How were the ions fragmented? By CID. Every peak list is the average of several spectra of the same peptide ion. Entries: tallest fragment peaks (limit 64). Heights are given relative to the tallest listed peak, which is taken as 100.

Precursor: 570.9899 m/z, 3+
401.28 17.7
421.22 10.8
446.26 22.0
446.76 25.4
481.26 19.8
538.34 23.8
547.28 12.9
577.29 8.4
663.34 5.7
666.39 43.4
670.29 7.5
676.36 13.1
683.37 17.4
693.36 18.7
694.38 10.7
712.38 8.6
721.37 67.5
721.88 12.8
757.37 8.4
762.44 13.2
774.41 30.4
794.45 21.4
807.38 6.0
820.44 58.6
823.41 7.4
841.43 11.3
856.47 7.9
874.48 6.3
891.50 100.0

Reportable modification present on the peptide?
The answer is no.

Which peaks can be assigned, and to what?
401.28,y3 +ILR
538.34,y4 +H
666.39,y5 +Q
794.45,y6 +Q
891.50,y7 +P
446.26,y7++
481.26,y12+++
721.37,b7
820.44,b8 +V
712.38,b13++
874.48,y7-NH3
693.36,a7
694.38,a7 isotope

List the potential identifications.
GLVHAGWVPQQHILR (99%)